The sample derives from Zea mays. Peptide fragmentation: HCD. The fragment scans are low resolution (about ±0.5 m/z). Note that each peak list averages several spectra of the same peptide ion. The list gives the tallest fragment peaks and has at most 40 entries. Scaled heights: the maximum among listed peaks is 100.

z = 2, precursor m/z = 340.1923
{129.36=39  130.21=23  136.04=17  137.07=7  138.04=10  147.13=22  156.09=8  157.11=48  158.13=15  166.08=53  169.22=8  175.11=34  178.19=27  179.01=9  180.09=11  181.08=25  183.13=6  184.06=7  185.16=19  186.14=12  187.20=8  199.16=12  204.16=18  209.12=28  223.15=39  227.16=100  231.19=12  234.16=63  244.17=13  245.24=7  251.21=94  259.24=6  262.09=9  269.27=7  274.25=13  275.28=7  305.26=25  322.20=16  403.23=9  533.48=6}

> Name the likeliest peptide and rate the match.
{"GVAFASK": 0.90}

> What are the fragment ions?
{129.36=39[a2 or y1-H2O]  130.21=23[?]  136.04=17[?]  137.07=7[?]  138.04=10[?]  147.13=22[y1]  156.09=8[?]  157.11=48[b2]  158.13=15[?]  166.08=53[?]  169.22=8[?]  175.11=34[?]  178.19=27[?]  179.01=9[?]  180.09=11[?]  181.08=25[?]  183.13=6[?]  184.06=7[?]  185.16=19[?]  186.14=12[?]  187.20=8[?]  199.16=12[?]  204.16=18[?]  209.12=28[?]  223.15=39[?]  227.16=100[?]  231.19=12[?]  234.16=63[y2]  244.17=13[?]  245.24=7[?]  251.21=94[?]  259.24=6[?]  262.09=9[?]  269.27=7[?]  274.25=13[?]  275.28=7[?]  305.26=25[y3]  322.20=16[?]  403.23=9[?]  533.48=6[b6]}

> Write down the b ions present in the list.
b2 and b6.

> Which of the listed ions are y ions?
y1, y2 and y3.